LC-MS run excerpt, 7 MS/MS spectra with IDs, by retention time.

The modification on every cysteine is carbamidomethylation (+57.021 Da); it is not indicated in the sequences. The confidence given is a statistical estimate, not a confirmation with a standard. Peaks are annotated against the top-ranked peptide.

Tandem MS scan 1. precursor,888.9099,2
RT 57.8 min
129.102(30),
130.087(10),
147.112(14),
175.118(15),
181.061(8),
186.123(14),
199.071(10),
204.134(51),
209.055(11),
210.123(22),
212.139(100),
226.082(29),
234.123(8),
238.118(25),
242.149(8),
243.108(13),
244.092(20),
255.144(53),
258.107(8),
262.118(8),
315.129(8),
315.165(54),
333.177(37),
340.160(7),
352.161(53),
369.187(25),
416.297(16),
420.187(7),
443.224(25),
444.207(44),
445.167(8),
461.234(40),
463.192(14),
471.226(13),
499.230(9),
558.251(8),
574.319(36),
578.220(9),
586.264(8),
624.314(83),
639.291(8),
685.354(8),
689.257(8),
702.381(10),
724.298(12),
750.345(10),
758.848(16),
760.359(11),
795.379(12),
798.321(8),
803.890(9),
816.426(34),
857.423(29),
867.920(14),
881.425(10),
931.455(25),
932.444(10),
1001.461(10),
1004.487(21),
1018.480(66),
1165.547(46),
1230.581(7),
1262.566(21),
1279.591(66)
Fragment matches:
  147.112 y1
  204.134 y2
  333.177 y3
  461.234 y4
  574.319 y5
  702.381 y6
  816.426 y7
  931.455 y8
  1018.480 y9
  1165.547 y10
  1279.591 y11
  244.092 b2
  129.102 y1-18
  130.087 y1-17
  186.123 y2-18
  315.165 y3-18
  443.224 y4-18
  444.207 y4-17
  685.354 y6-17
  1001.461 y9-17
  1262.566 y11-17
  758.848 y13-17^2
  226.082 b2-18
  234.123 internal NF-28
  242.149 internal QL
  243.108 internal NQ
  255.144 internal PR(cit)
  258.107 internal QE
  262.118 internal NF
  315.129 internal QEG
  369.187 internal NPR(cit)
  445.167 internal SDNQ
Sequence: ENPR(cit)NFSDNQLQEGK
Assignment confidence: 99%
Other contenders: none close

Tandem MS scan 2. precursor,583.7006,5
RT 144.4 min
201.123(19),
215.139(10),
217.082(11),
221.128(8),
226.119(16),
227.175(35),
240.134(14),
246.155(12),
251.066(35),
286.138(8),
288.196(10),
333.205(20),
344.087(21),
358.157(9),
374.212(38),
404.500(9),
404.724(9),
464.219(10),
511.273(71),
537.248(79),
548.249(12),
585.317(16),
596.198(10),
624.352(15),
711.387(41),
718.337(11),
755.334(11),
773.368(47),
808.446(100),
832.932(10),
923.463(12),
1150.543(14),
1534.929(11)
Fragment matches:
  246.155 y2
  374.212 y3
  511.273 y4
  624.352 y5
  711.387 y6
  808.446 y7
  404.724 y7^2
  923.463 y8
  217.082 b2
  773.368 b7
  201.123 internal SI
  227.175 internal IL
Sequence: TDKLDEALEDYKSILEKDPSIHQAR
Assignment confidence: 90%
Other contenders: none close

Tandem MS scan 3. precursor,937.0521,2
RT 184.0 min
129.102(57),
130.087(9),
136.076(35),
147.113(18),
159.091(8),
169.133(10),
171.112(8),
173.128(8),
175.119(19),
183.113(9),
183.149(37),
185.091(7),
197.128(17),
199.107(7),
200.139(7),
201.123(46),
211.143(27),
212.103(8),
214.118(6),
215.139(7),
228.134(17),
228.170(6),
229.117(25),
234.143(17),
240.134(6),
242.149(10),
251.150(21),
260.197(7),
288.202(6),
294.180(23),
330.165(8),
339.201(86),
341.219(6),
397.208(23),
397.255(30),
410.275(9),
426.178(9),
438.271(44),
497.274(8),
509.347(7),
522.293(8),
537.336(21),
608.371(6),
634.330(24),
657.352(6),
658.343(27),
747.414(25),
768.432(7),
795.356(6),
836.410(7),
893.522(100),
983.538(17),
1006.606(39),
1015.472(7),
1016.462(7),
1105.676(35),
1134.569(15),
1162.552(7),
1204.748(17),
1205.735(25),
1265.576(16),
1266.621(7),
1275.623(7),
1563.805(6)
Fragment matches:
  147.113 y1
  260.197 y2
  397.255 y3
  893.522 y8
  1006.606 y9
  1105.676 y10
  1204.748 y11
  229.117 b2
  330.165 b3
  129.102 y1-18
  130.087 y1-17
  522.293 b5-18
  201.123 a2
  339.201 internal PLQ
  341.219 internal LQV
  438.271 internal PLQV
  497.274 internal PNTAL
  537.336 internal PLQVV
  634.330 internal PNTALH
Sequence: DITPLQVVLPNTALHLK isolated at M+1
Assignment confidence: 90%
Other contenders: none close

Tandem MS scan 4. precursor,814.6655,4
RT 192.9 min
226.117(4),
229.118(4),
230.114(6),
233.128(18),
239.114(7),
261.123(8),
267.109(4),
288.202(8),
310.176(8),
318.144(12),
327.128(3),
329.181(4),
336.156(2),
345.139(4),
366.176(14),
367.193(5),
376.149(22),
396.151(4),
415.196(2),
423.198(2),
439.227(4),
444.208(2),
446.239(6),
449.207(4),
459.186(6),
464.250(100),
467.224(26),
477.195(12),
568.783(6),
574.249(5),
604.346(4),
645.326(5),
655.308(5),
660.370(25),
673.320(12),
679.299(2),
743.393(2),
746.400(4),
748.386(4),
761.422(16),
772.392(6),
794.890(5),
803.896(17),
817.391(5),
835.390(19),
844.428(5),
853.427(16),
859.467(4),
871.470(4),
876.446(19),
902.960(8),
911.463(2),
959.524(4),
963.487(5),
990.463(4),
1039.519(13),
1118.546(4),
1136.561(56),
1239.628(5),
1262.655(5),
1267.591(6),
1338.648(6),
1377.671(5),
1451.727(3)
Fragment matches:
  310.176 y2
  367.193 y3
  464.250 y4
  660.370 y6
  761.422 y7
  876.446 y8
  1039.519 y9
  1136.561 y10
  568.783 y10^2
  1267.591 y11
  1338.648 y12
  1451.727 y13
  229.118 b2
  366.176 b3
  467.224 b4
  679.299 b6
  835.390 b8
  963.487 b9
  1262.655 b11
  1377.671 b12
  803.896 b14^2
  853.427 b15^2
  902.960 b16^2
  959.524 b17^2
  446.239 y4-18
  1118.546 y10-18
  449.207 b4-18
  817.391 b8-18
  794.890 b14-18^2
  844.428 b15-18^2
  439.227 a4
  230.114 internal TQ
  233.128 internal PY-28
  239.114 internal HT
  261.123 internal PY
  267.109 internal EH
  318.144 internal PGY
  327.128 internal DTQ-18
  329.181 internal TQV
  345.139 internal DTQ
  376.149 internal PYD
  415.196 internal WLD
  444.208 internal DTQV
  477.195 internal PYDT
  574.249 internal PYDTP
  673.320 internal PYDTPV
Sequence: VEHTPDGVKWLDTQVVLAMPYDTPVPGYK
Assignment confidence: 99%
Other contenders: none close

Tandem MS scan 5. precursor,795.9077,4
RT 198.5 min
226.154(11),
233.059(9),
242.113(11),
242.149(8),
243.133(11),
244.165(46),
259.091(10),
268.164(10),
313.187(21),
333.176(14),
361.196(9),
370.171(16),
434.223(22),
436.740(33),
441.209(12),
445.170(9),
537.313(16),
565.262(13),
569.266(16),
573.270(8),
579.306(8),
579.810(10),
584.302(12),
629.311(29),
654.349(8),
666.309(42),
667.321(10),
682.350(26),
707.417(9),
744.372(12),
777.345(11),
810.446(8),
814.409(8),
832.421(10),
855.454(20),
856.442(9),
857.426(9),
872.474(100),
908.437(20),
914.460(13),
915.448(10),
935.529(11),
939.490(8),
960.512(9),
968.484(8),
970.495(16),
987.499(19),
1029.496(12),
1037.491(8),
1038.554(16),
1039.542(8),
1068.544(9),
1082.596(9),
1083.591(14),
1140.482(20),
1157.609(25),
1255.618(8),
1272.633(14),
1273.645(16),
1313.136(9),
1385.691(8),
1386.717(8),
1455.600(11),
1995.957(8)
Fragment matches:
  244.165 y2
  872.474 y7
  436.740 y7^2
  987.499 y8
  1157.609 y10
  579.306 y10^2
  1272.633 y11
  915.448 y15^2
  1029.496 y17^2
  313.187 b3
  682.350 b7
  226.154 y2-18
  855.454 y7-17
  242.113 internal PGS
  370.171 internal PGSQ
  441.209 internal PGSQA
  445.170 internal WEE
  569.266 internal PGSQAQ
  629.311 internal PNRFN
  579.810 y10^2 13C
  1273.645 y11 13C
Sequence: VNVPGSQAQLKEVWEELDGLDPNRFNPK isolated at M+1
Assignment confidence: 90%
Other contenders: none close

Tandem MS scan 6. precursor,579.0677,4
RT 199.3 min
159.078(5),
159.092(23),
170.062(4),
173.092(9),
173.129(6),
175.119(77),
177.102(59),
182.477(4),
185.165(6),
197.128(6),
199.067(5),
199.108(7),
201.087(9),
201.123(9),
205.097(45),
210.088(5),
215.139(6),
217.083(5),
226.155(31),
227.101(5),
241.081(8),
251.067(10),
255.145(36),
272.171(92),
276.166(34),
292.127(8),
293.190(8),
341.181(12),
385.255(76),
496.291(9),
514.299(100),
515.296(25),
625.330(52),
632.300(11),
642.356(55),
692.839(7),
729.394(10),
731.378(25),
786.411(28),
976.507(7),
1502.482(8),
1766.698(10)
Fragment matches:
  175.119 y1
  272.171 y2
  385.255 y3
  514.299 y4
  642.356 y5
  729.394 y6
  786.411 y7
  205.097 b2
  292.127 b3
  632.300 b6
  731.378 b7
  255.145 y2-17
  496.291 y4-18
  625.330 y5-17
  177.102 a2
  226.155 internal PK
  341.181 internal PKD
  159.092 imm. W
Sequence: GFSPKDVLVRWLQGSQELPR isolated at M+1
Assignment confidence: 90%
Other contenders: none close

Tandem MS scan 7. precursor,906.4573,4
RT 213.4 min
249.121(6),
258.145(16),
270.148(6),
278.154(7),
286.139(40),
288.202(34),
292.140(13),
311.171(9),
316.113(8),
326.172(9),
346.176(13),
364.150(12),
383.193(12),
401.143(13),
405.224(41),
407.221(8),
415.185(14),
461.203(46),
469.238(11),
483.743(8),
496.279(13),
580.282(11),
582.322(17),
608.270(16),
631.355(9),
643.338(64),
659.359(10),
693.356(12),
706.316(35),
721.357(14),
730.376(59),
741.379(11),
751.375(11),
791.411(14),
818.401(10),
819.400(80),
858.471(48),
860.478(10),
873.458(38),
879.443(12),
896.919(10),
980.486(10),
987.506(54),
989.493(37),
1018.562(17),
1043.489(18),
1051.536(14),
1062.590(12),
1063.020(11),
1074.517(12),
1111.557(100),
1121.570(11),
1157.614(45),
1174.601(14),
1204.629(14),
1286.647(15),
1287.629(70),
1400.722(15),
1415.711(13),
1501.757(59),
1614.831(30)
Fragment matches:
  288.202 y2
  643.338 y5
  730.376 y6
  858.471 y7
  987.506 y8
  1157.614 y10
  1286.647 y11
  1501.757 y13
  751.375 y13^2
  1614.831 y14
  989.493 y17^2
  1063.020 y18^2
  1111.557 y19^2
  741.379 y19^3
  286.139 b3
  415.185 b4
  706.316 b7
  819.400 b8
  1074.517 b11
  1287.629 b13
  1400.722 b14
  873.458 b17^2
  980.486 y17-18^2
  258.145 a3
  249.121 internal FT
  292.140 internal PGH
  346.176 internal PFT
  364.150 internal FTD
  405.224 internal PGHI
  461.203 internal PFTD
  469.238 internal PGTVN
  582.322 internal PGTVNI
  608.270 internal PFTDF
  721.357 internal PFTDFL
Sequence: DGIEPGHIPGTVNIPFTDFLSQEGLEKSPEEIR isolated at M+1
Assignment confidence: 90%
Other contenders: none close

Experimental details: Sample from Homo sapiens. Recorded for this sample: material: colon mucosa biopsy; clinical group: rheumatoid arthritis, gastrointestinal healthy; method: label-free LC-MS/MS, Q Exactive Plus, positive DDA. The peptides come from proteins digested with trypsin. Ion dissociation was performed by HCD.